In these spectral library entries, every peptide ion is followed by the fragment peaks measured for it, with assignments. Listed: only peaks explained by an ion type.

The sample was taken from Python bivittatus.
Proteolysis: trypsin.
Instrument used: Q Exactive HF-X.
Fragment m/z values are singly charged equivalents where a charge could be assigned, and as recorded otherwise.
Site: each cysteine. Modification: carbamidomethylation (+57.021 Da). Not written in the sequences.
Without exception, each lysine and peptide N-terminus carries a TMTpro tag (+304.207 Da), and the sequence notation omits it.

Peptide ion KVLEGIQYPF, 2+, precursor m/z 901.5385
[120.0811, 2] [Imm-F]
[136.0759, 5] [Imm-Y]
[166.0863, 1] [y1]
[233.1286, 3] [int(YP-CO)]
[261.1236, 4] [int(YP)]
[263.1393, 58] [y2]
[299.1717, 1] [int(GIQ)]
[305.2146, 4] [whole tag]
[426.2031, 8] [y3]
[709.5223, 3] [a1]
[737.5172, 16] [b1]
[808.5900, 3] [a2]
[836.5858, 14] [b2]
[921.6736, 2] [a3]
[949.6697, 15] [b3]
[1050.7166, 3] [a4]
[1078.7125, 26] [b4]
[1135.7336, 57] [b5]
[1220.8235, 29] [a6]
[1248.8181, 56] [b6]
[1348.8812, 21] [a7]
[1358.8599, 2] [b7-H2O]
[1376.8763, 100] [b7]
[1511.9446, 9] [a8]
[1539.9403, 10] [b8]
Chance of being right: 99%